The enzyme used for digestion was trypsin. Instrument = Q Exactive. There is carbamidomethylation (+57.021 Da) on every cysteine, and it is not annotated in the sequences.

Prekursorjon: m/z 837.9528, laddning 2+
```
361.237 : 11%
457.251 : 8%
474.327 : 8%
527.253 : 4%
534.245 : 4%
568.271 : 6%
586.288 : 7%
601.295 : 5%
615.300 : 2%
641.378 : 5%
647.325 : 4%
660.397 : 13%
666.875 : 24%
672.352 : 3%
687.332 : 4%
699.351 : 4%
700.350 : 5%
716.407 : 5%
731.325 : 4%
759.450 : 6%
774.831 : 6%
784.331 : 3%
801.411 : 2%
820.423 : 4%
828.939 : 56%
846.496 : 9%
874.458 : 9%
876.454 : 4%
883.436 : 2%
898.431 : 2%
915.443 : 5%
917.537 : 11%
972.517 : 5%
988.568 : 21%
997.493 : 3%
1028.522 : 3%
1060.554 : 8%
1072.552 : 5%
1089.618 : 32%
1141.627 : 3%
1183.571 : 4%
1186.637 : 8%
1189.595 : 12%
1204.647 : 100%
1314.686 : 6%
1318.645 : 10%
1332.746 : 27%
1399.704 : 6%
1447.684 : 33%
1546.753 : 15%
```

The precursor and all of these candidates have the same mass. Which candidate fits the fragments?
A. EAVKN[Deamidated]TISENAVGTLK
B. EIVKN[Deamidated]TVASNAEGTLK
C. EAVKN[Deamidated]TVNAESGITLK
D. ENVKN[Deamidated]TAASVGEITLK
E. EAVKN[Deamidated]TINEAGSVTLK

Pick D, ENVKN[Deamidated]TAASVGEITLK. The b and y ion matches total 0 for A, 0 for B, 2 for C, 14 for D and 0 for E.

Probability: 0.99
Assigned peaks: y12 (1204.647), prec-H2O 2+ (828.939), y11 (1089.618), y13 (1332.746), y13 2+ (666.875), y10 (988.568), y6 (660.397), y9 (917.537), y8 (846.496), y12-H2O (1186.637), y4 (474.327), b5 (586.288), b5-H2O (568.271), y7 (759.450), y14 2+ (716.407), b12 2+ (601.295), b14-H2O 2+ (699.351), b12-H2O (1183.571), b6 (687.332), b10-H2O (997.493), b9-H2O (898.431)